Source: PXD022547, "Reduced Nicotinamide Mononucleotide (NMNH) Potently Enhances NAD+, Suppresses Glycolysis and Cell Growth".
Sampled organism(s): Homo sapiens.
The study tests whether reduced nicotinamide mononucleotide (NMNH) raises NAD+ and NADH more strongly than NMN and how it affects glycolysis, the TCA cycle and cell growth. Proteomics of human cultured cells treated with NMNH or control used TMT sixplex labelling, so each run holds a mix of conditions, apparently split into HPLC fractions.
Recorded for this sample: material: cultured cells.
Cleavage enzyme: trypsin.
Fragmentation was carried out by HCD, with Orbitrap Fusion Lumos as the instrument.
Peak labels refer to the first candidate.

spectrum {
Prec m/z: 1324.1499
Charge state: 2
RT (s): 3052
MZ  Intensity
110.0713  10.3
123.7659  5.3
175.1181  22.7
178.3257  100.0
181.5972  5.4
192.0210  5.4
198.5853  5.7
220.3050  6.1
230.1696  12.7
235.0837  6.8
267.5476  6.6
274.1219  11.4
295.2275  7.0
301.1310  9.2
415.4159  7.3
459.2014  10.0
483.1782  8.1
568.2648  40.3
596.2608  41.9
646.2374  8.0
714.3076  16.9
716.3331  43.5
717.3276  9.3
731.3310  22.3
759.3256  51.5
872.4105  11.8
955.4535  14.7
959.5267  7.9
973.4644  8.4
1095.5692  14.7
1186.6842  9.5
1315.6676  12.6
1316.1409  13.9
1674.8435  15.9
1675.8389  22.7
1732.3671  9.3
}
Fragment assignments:
| m/z | ion |
|---|---|
| 175.1181 | y1 |
| 716.3331 | y7 |
| 1186.6842 | y9 |
| 1674.8435 | y13 |
| 274.1219 | b2 |
| 459.2014 | b4 |
| 596.2608 | b5 |
| 759.3256 | b6 |
| 872.4105 | b7 |
| 973.4644 | b8 |
| 731.3310 | b12^2+ |
| 955.4535 | b8-18 |
| 568.2648 | a5 |
| 301.1310 | HY internal |
| 483.1782 | C(+57.02)ANH internal |
| 959.5267 | PMMELK(+229.16) internal |
| 110.0713 | H immonium |
| 230.1696 | cleaved tag |
| 1675.8389 | y13 M+1 |
Best hit: IC(+57.02)ANHYITPMMELK(+229.16)PNAGSDR 90%
Molecular formula: C110[13C]4H184N31[15N]O34S3; Bonds covered: 9 of 20; Source protein: Ran-specific GTPase-activating protein (RANBP1, P43487); Position in protein: 98-118